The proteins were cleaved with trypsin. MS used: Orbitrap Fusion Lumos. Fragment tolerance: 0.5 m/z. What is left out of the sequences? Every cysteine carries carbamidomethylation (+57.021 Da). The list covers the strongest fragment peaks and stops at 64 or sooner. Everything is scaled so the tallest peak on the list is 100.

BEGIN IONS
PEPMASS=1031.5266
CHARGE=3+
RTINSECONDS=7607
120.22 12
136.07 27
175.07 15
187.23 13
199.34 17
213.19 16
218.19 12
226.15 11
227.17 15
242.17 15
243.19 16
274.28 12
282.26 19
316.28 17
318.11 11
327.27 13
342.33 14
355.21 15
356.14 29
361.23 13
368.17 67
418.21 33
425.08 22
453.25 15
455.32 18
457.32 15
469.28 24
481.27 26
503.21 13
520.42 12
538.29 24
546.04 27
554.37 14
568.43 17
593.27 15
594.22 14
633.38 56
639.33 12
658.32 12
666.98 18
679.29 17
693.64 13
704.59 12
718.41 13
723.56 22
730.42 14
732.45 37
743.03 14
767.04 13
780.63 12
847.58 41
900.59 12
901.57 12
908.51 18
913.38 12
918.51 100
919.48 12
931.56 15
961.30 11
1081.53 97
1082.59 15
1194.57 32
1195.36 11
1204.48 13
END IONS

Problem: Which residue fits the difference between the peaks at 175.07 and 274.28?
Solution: The spacing comes out at 99.21. That corresponds to valine (V), residue mass 99.07.

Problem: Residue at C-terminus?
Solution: It is arginine (R).

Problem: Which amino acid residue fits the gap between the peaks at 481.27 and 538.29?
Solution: They sit 57.02 apart, and that matches glycine (G) (residue mass 57.02).

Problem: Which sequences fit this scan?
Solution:
  GYM[Oxidation]IGPNGAVNLQIIVNQLYADVSQGSVR	almost certain

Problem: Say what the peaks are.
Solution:
175.07	y1
274.28	y2
361.23	y3
418.21	y4
633.38	y6
732.45	y7
847.58	y8
918.51	y9
1081.53	y10
1194.57	y11
368.17	b3
481.27	b4
538.29	b5
453.25	a4
136.07	imm Y
919.48	y9 13C
1082.59	y10 13C